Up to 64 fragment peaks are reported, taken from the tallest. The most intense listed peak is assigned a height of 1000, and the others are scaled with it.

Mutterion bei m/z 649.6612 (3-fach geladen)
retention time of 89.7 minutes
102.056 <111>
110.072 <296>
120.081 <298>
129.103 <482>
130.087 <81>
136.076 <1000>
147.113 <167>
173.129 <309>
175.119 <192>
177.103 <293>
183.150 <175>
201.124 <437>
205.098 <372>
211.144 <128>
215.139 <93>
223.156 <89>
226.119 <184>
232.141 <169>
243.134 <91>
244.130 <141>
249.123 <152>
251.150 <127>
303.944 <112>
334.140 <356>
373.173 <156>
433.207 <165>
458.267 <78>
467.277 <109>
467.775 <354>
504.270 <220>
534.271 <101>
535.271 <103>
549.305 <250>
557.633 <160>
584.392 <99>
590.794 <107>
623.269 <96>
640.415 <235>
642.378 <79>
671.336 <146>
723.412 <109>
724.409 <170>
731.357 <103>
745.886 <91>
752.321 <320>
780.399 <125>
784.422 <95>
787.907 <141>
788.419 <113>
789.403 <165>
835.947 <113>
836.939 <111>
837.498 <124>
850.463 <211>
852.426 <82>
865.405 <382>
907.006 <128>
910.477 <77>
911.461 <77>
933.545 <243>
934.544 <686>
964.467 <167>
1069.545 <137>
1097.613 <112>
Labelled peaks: y(1) +R = 175.119 | y(4) +MLD = 534.271 | y(5) +H = 671.336 | y(6) +L = 784.422 | y(9) +N[+0.9840]GI = 1069.545 | y(9)^2 = 535.271 | y(12)^2 +YTQ = 731.357 | y(13)^2 +L = 787.907 | y(14)^2 +E = 852.426 | b(2) +DK = 244.130 | b(3) +E = 373.173 | y(10)-NH3^2 = 590.794 | b(2)-H2O = 226.119 | imm. E = 102.056 | imm. H = 110.072 | imm. Y = 136.076
Sequence: DKELYTQN[+0.9840]GILHMLDR, probable, 95%
Calculated mass: 1945.9568 Da
Intensity explained: 25%
Bond coverage: 8 of 15
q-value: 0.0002
Organism: Mus musculus

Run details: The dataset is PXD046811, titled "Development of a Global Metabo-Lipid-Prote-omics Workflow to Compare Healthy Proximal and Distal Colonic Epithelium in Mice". This sample is of Mus musculus origin. enzyme=trypsin. The spectra come from Q Exactive HF-X, and fragmentation was by HCD.